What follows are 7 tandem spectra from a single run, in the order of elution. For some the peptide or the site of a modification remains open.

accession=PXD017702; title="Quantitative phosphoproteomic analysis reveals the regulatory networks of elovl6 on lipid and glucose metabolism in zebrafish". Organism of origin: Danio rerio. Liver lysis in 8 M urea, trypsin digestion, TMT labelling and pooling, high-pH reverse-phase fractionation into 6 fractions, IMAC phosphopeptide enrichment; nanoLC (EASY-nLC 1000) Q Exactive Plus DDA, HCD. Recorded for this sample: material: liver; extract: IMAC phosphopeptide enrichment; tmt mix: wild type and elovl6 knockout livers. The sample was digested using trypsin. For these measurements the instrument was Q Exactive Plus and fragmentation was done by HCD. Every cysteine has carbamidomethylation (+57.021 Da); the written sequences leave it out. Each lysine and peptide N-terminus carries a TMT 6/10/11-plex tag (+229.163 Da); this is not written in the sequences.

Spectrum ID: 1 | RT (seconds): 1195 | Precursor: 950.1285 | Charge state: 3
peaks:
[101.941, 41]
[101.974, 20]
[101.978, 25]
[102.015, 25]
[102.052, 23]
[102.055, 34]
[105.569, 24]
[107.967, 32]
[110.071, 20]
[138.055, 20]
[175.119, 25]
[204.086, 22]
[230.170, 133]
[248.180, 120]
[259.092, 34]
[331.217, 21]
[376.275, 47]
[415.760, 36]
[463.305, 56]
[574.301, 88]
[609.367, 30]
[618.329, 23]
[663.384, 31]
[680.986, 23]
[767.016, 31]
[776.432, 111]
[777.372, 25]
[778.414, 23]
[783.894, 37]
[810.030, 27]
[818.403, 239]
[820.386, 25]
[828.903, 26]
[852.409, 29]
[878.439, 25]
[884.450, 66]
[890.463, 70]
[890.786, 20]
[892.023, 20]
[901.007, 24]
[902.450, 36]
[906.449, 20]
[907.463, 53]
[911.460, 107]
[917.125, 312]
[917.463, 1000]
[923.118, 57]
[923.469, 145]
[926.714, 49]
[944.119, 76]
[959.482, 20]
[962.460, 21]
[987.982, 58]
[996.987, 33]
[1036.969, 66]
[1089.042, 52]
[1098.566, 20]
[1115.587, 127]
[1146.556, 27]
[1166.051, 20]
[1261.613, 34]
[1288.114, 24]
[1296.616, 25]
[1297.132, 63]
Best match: TQDSTAESCKS[Phospho]PQNPSESK
P(correct): 98%
Chemical formula: C105[13C]12H194N28[15N]3O46PS
Organism: Danio rerio
Observed mass: 2847.364 Da
Fragment matches:
y(1)+: 376.275
y(2)+: 463.305
y(5)+: 776.432
y(8)+: 1115.587
b(1)+: 331.217
b(3)+: 574.301
b(7)+: 962.460
b(10)++: 783.894
b(14)++: 1036.969
y(8)-NH3+: 1098.566
y(13)-H3PO4++: 959.482
y(16)-H3PO4++: 1089.042
y(17)-H3PO4++: 1146.556
b(11)-H3PO4++: 818.403
b(14)-H3PO4++: 987.982
precursor-H3PO4+++: 917.463
precursor-H2O+++: 944.119
Imm-E: 102.055
cleaved tag: 230.170

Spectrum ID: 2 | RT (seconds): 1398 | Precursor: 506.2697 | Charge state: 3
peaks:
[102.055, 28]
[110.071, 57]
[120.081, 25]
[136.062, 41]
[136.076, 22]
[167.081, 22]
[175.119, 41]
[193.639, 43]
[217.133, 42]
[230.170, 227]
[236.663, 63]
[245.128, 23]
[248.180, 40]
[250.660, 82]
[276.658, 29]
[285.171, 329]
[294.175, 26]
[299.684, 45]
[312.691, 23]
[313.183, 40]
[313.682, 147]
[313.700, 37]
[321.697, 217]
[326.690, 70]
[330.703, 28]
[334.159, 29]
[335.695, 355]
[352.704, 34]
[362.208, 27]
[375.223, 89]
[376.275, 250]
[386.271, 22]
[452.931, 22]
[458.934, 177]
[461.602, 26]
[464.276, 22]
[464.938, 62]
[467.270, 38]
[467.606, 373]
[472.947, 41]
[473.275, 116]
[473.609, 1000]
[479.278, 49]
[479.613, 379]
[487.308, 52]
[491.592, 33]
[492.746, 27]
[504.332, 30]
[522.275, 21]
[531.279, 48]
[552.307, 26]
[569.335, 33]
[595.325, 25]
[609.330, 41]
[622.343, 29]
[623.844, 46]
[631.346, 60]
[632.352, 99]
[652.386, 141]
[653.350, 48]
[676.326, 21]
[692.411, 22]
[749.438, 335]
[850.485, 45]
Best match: RNS[Phospho]TPFEK
P(correct): 98%
Chemical formula: C58[13C]8H108N15[15N]2O21P
Organism: Danio rerio
Observed mass: 1515.787 Da
Fragment matches:
y(1)+: 376.275
y(3)+: 652.386
y(4)+: 749.438
y(4)++: 375.223
y(5)+: 850.485
b(1)+: 386.271
b(1)++: 193.639
b(2)++: 250.660
b(3)++: 334.159
y(2)-H2O+: 487.308
b(3)-H3PO4+: 569.335
b(3)-H3PO4++: 285.171
b(4)-H3PO4++: 335.695
b(7)-H3PO4++: 522.275
precursor-H3PO4+++: 473.609
int(PF-CO): 217.133
int(PF): 245.128
Imm-E: 102.055
Imm-F: 120.081
cleaved tag: 230.170

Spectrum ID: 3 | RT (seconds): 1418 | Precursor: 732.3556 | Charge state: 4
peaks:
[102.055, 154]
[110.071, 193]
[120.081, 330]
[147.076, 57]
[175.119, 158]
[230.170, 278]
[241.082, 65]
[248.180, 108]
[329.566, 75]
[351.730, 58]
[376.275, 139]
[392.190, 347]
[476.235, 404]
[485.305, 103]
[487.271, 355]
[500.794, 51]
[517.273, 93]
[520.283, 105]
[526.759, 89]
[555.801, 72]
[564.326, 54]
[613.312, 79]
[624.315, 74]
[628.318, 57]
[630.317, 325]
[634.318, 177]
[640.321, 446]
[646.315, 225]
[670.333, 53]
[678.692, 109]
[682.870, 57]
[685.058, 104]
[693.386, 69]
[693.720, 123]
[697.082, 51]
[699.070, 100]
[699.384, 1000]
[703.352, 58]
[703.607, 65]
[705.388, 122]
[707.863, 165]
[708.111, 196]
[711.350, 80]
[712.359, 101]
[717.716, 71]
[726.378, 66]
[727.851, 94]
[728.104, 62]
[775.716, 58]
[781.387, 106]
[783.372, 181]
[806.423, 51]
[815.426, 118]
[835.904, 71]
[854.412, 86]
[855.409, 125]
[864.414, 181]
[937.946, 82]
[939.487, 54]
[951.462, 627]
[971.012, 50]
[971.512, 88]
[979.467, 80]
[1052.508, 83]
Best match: STS[Phospho]PKADNTTEGFTPAHEENVR
P(correct): 50%
Other contenders: S[Phospho]TSPKADNTTEGFTPAHEENVR (confidence 40%); ST[Phospho]SPKADNTTEGFTPAHEENVR (confidence 10%)
The peaks do not settle the modification site.
Organism: Danio rerio
Observed mass: 2925.393 Da
Fragment matches, taking the likeliest candidate:
y(1)+: 175.119
y(4)+: 517.273
y(5)+: 646.315
y(6)+: 783.372
y(6)++: 392.190
y(7)+: 854.412
y(8)+: 951.462
y(8)++: 476.235
y(9)+: 1052.508
y(9)++: 526.759
y(19)+++: 781.387
b(5)++: 520.283
b(6)++: 555.801
b(7)++: 613.312
b(8)++: 670.333
b(11)++: 835.904
b(12)++: 864.414
b(13)++: 937.946
b(3)-H3PO4+: 487.271
b(7)-H3PO4++: 564.326
b(12)-H3PO4++: 815.426
b(12)-H2O++: 855.409
b(14)-H3PO4++: 939.487
b(14)-H2O++: 979.467
precursor-H3PO4++++: 707.863
precursor-H2O++++: 727.851
precursor-NH3++++: 728.104
Imm-E: 102.055
Imm-H: 110.071
Imm-F: 120.081
cleaved tag: 230.170
precursor-H3PO4++++ isotope: 708.111

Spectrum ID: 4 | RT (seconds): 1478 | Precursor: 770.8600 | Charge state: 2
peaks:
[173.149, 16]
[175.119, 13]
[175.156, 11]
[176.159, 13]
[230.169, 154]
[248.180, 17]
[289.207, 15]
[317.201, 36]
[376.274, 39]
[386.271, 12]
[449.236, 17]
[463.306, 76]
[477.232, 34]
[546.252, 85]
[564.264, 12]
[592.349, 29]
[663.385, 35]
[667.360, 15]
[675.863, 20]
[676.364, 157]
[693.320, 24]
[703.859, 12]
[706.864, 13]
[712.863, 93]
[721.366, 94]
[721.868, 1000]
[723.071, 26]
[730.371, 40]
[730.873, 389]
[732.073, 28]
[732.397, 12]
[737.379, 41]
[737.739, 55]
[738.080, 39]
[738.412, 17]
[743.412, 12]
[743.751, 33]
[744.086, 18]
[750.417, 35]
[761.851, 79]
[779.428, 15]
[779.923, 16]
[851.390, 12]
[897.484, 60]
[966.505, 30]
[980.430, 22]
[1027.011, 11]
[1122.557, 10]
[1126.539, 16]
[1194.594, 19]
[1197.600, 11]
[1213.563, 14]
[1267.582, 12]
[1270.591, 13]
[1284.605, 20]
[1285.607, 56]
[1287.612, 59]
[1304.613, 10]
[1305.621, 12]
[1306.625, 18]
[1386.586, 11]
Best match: SCS[Phospho]FSAESK
P(correct): 98%
Chemical formula: C56[13C]8H104N13[15N]2O24PS
Organism: Danio rerio
Observed mass: 1539.705 Da
Fragment matches:
y(1)+: 376.274
y(2)+: 463.306
y(3)+: 592.349
y(4)+: 663.385
y(5)+: 750.417
y(6)+: 897.484
b(1)+: 317.201
b(2)+: 477.232
y(7)-H3PO4+: 966.505
y(8)-H3PO4+: 1126.539
b(3)-H3PO4+: 546.252
b(4)-H3PO4+: 693.320
b(6)-H3PO4+: 851.390
b(7)-H3PO4+: 980.430
a(1)+: 289.207
a(2)+: 449.236
precursor-H3PO4++: 721.868
precursor-H2O++: 761.851
cleaved tag: 230.169

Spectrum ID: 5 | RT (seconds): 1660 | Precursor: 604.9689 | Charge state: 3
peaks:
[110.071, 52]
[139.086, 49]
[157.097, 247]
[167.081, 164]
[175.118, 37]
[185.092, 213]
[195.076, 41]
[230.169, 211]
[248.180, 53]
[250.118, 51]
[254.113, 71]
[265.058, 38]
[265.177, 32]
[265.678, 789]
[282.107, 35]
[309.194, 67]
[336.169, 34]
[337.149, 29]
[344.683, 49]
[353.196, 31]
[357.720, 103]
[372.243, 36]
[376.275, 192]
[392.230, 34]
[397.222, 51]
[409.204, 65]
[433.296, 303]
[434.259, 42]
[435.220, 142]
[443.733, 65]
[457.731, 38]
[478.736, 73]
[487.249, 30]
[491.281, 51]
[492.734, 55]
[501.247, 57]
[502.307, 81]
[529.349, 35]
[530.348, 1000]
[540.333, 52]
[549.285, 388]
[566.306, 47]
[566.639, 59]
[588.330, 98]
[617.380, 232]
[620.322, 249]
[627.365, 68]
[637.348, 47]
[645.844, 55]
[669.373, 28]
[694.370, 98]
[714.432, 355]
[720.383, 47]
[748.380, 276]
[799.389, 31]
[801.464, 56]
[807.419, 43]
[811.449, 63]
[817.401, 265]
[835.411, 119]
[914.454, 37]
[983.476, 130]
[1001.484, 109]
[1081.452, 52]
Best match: GFDAQS[Phospho]PSPSPGK
P(correct): 98%
Chemical formula: C71[13C]8H124N17[15N]2O27P
Organism: Danio rerio
Observed mass: 1811.885 Da
Fragment matches:
y(1)+: 376.275
y(2)+: 433.296
y(3)+: 530.348
y(3)++: 265.678
y(4)+: 617.380
y(4)++: 309.194
y(5)+: 714.432
y(5)++: 357.720
y(6)+: 801.464
b(2)+: 434.259
b(3)+: 549.285
b(4)+: 620.322
b(5)+: 748.380
y(6)-H2O++: 392.230
b(6)-H3PO4+: 817.401
b(7)-H3PO4+: 914.454
b(8)-H3PO4+: 1001.484
b(8)-H2O+: 1081.452
a(5)+: 720.383
int(PS-CO): 157.097
int(PS-H2O): 167.081
int(PS): 185.092
int(S[Phospho]P): 265.058
cleaved tag: 230.169

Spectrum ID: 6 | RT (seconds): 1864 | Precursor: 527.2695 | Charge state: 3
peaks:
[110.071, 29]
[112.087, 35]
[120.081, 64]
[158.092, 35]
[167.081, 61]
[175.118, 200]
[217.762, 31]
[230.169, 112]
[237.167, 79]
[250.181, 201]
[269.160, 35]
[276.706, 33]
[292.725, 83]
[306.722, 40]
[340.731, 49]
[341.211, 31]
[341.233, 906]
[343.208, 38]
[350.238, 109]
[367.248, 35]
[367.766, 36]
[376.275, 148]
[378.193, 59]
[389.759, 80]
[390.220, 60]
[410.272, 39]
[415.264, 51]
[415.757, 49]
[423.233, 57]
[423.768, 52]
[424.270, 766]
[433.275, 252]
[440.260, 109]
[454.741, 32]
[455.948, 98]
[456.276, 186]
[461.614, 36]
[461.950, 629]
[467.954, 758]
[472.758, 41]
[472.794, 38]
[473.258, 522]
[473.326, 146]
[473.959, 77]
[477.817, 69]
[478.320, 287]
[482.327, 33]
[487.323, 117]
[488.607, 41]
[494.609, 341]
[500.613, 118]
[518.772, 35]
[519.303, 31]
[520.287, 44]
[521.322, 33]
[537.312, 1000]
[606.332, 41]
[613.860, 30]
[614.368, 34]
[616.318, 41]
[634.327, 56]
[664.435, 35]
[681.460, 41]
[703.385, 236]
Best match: LRLS[Phospho]PS[Phospho]PPPAR
P(correct): 99%
Chemical formula: C61[13C]4H113N18[15N]O22P2
Organism: Danio rerio
Observed mass: 1578.787 Da
Fragment matches:
y(1)+: 175.118
y(3)+: 343.208
y(4)+: 440.260
y(5)+: 537.312
y(5)++: 269.160
b(2)++: 250.181
b(3)++: 306.722
b(4)++: 390.220
y(1)-NH3+: 158.092
y(4)-NH3+: 423.233
y(5)-NH3+: 520.287
y(6)-H3PO4+: 606.332
y(7)-H3PO4+: 703.385
b(2)-NH3+: 482.327
b(4)-H3PO4+: 681.460
b(4)-H3PO4++: 341.233
b(5)-H3PO4++: 389.759
b(6)-H3PO4++: 473.258
precursor-H3PO4+++: 494.609
Imm-R-NH3: 112.087
cleaved tag: 230.169

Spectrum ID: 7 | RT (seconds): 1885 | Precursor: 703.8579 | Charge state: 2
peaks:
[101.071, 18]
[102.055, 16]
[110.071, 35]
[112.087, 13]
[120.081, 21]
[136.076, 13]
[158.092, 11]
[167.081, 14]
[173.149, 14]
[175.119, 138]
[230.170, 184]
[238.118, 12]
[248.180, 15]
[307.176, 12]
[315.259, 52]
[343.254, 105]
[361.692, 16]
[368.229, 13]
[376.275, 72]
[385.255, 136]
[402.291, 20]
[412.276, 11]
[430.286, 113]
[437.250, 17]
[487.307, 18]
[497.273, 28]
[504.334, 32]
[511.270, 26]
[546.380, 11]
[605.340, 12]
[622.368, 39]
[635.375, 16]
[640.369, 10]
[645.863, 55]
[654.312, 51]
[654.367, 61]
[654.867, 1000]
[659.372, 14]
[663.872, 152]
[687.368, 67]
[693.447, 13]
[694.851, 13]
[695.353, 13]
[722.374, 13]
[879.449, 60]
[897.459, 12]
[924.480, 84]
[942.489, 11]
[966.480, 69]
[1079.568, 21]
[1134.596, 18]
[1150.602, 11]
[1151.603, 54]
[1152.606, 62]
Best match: LSPCPAS[Phospho]PLR
P(correct): 99%
Chemical formula: C55[13C]4H101N15[15N]O19PS
Organism: Danio rerio
Observed mass: 1405.701 Da
Fragment matches:
y(1)+: 175.119
y(3)+: 385.255
b(1)+: 343.254
b(2)+: 430.286
b(4)+: 687.368
y(1)-NH3+: 158.092
y(3)-NH3+: 368.229
y(6)-H3PO4+: 622.368
y(8)-H3PO4+: 879.449
y(9)-H3PO4+: 966.480
b(2)-H2O+: 412.276
b(7)-H3PO4+: 924.480
a(1)+: 315.259
a(2)+: 402.291
a(4)+: 659.372
precursor-H3PO4++: 654.867
precursor-H2O++: 694.851
Imm-R-NH3: 112.087
cleaved tag: 230.170
precursor-H2O++ isotope: 695.353